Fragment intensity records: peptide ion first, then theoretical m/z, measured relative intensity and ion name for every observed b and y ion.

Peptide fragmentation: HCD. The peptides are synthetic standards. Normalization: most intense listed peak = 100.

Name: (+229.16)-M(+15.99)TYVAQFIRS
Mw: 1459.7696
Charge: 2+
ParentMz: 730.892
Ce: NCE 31
mz: [262.151, 375.235, 377.206, 478.253, 522.303, 641.317, 650.362, 678.371, 721.399, 740.385, 811.422, 820.468, 939.481, 983.531, 1084.579, 1086.549, 1199.633]
rel: [12, 15, 37, 15, 15, 16, 15, 69, 43, 36, 19, 28, 34, 100, 57, 17, 7]
ion: ["y2", "y3", "b1", "b2", "y4", "b3", "y5", "b9^2+", "y6", "b4", "b5", "y7", "b6", "y8", "y9", "b7", "b8"]

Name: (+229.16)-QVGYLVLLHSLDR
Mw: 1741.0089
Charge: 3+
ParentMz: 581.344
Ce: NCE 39
mz: [175.119, 290.146, 314.164, 358.229, 370.706, 403.230, 427.248, 457.297, 476.782, 490.262, 514.319, 626.884, 627.321, 670.400, 677.382, 740.405, 790.466, 853.489, 889.534, 952.557, 1002.619, 1065.641, 1115.703]
rel: [45, 4, 49, 19, 11, 10, 7, 12, 3, 60, 54, 1, 84, 1, 100, 47, 81, 35, 46, 11, 13, 2, 3]
ion: ["y1", "y2", "y5^2+", "b1", "y6^2+", "y3", "y7^2+", "b2", "y8^2+", "y4", "b3", "b9^2+", "y5", "b10^2+", "b4", "y6", "b5", "y7", "b6", "y8", "b7", "y9", "b8"]

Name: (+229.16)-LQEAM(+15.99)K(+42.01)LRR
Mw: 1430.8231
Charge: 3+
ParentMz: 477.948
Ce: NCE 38
mz: [166.114, 175.119, 222.656, 307.708, 331.220, 343.254, 416.745, 444.304, 471.313, 545.295, 600.355, 614.410, 629.363, 671.393, 818.428]
rel: [2, 66, 5, 16, 6, 36, 12, 8, 74, 3, 100, 5, 5, 31, 3]
ion: ["y2^2+", "y1", "y3^2+", "y4^2+", "y2", "b1", "y6^2+", "y3", "b2", "y8^2+", "b3", "y4", "b8^2+", "b4", "b5"]

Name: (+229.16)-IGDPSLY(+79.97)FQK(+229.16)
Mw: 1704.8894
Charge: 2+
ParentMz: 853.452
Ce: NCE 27
mz: [343.254, 376.276, 400.276, 504.334, 515.303, 596.304, 651.403, 812.472, 894.432, 1007.516, 1055.501, 1191.601, 1306.628, 1330.628, 1363.650]
rel: [6, 5, 2, 2, 100, 1, 2, 4, 2, 2, 1, 71, 1, 2, 5]
ion: ["b1", "y1", "b2", "y2", "b3", "y7^2+", "y3", "b6", "y4", "y5", "b7", "y7", "y8", "b9", "y9"]

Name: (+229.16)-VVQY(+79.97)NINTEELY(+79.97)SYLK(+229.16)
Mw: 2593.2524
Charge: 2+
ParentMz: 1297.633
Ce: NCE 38
mz: [329.239, 376.276, 428.307, 489.360, 556.366, 652.423, 739.455, 799.395, 913.438, 982.485, 1026.522, 1095.569, 1140.565, 1224.611, 1241.613, 1353.654, 1370.656, 1454.702, 1499.698, 1568.745, 1612.782]
rel: [95, 100, 75, 40, 48, 23, 30, 17, 28, 17, 21, 6, 12, 6, 4, 5, 4, 5, 5, 7, 5]
ion: ["b1", "y1", "b2", "y2", "b3", "y3", "y4", "b4", "b5", "y5", "b6", "y6", "b7", "y7", "b8", "y8", "b9", "y9", "b10", "y10", "b11"]

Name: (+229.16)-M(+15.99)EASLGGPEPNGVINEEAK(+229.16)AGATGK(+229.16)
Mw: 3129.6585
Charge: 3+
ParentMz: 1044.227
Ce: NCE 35
mz: [376.276, 377.206, 433.297, 506.248, 534.345, 545.853, 577.285, 581.371, 605.382, 645.893, 662.403, 664.317, 710.414, 733.441, 767.435, 777.401, 823.978, 834.423, 873.512, 891.444, 902.022, 959.044, 1007.570, 1090.698, 1117.540, 1120.618, 1149.129, 1161.736, 1177.639, 1199.620, 1234.182, 1263.649, 1277.698, 1290.778, 1313.216, 1328.635, 1377.737, 1533.864, 1646.948, 1803.038]
rel: [16, 11, 23, 15, 24, 17, 16, 37, 13, 26, 62, 25, 15, 66, 33, 24, 34, 18, 9, 30, 100, 3, 82, 22, 42, 18, 18, 23, 29, 5, 9, 3, 8, 19, 5, 3, 9, 25, 15, 5]
ion: ["y1", "b1", "y2", "b2", "y3", "y7^2+", "b3", "y8^2+", "y4", "y9^2+", "y5", "b4", "y10^2+", "y6", "y11^2+", "b5", "y12^2+", "b6", "y13^2+", "b7", "y14^2+", "y15^2+", "y16^2+", "y7", "b9", "y18^2+", "y19^2+", "y8", "y20^2+", "b19^2+", "y21^2+", "b21^2+", "y22^2+", "y9", "y23^2+", "b11", "y24^2+", "y11", "y12", "y14"]

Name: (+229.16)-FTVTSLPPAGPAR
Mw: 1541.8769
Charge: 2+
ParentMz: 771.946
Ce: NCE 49
mz: [175.119, 246.156, 343.209, 377.239, 400.230, 471.267, 478.286, 568.320, 577.355, 665.373, 678.402, 765.434, 778.457, 865.489, 878.518, 966.537, 1065.605]
rel: [75, 3, 15, 100, 20, 4, 90, 17, 44, 44, 42, 33, 7, 7, 6, 5, 3]
ion: ["y1", "y2", "y3", "b1", "y4", "y5", "b2", "y6", "b3", "y7", "b4", "b5", "y8", "y9", "b6", "y10", "y11"]

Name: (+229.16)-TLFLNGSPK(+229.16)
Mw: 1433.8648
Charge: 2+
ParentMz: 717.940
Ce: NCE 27
mz: [331.218, 376.276, 444.302, 473.328, 560.361, 591.370, 617.382, 704.454, 731.425, 818.497, 844.509, 875.519, 962.551, 991.577, 1104.661]
rel: [49, 18, 59, 100, 16, 61, 43, 51, 61, 29, 35, 12, 35, 31, 18]
ion: ["b1", "y1", "b2", "y2", "y3", "b3", "y4", "b4", "y5", "b5", "y6", "b6", "b7", "y7", "y8"]

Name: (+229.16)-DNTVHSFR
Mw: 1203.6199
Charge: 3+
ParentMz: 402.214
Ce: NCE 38
mz: [175.119, 273.643, 322.187, 345.197, 398.711, 409.219, 442.227, 459.240, 546.278, 560.288, 645.347, 659.356]
rel: [49, 34, 17, 61, 1, 91, 3, 100, 82, 89, 8, 12]
ion: ["y1", "y4^2+", "y2", "b1", "b5^2+", "y3", "b6^2+", "b2", "y4", "b3", "y5", "b4"]

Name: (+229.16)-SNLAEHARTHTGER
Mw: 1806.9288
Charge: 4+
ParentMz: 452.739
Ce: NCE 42
mz: [175.119, 300.148, 304.162, 317.202, 355.516, 361.183, 428.723, 431.245, 441.238, 462.231, 464.241, 532.771, 544.329, 597.292, 599.290, 615.366, 632.811, 689.353, 700.337, 744.409]
rel: [42, 2, 2, 21, 4, 9, 3, 100, 2, 15, 16, 18, 38, 10, 6, 14, 7, 2, 8, 6]
ion: ["y1", "y5^2+", "y2", "b1", "y9^3+", "y3", "y7^2+", "b2", "b6^2+", "y4", "y8^2+", "y9^2+", "b3", "y10^2+", "y5", "b4", "y11^2+", "y12^2+", "y6", "b5"]

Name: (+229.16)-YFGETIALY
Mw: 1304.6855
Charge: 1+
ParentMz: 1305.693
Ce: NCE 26
mz: [393.234, 540.302, 597.323, 726.366, 827.414, 940.498, 1011.535, 1124.619]
rel: [5, 11, 5, 23, 45, 71, 100, 89]
ion: ["b1", "b2", "b3", "b4", "b5", "b6", "b7", "b8"]

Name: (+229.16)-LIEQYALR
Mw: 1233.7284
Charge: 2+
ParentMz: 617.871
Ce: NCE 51
mz: [175.119, 288.203, 343.254, 359.240, 456.338, 522.303, 585.381, 650.362, 713.440, 779.405, 876.503, 892.489]
rel: [88, 9, 100, 6, 62, 6, 78, 8, 33, 3, 3, 2]
ion: ["y1", "y2", "b1", "y3", "b2", "y4", "b3", "y5", "b4", "y6", "b5", "y7"]

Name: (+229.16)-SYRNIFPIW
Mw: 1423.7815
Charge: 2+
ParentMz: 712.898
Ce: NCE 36
mz: [205.097, 317.202, 318.181, 375.708, 415.234, 432.250, 505.785, 554.311, 562.302, 610.853, 636.367, 750.410, 863.494, 1010.562, 1108.594, 1220.699]
rel: [14, 4, 9, 32, 14, 23, 51, 100, 5, 28, 4, 9, 14, 38, 8, 9]
ion: ["y1", "b1", "y2", "b4^2+", "y3", "b5^2+", "b6^2+", "b7^2+", "y4", "b8^2+", "b3", "b4", "b5", "b6", "y8", "b8"]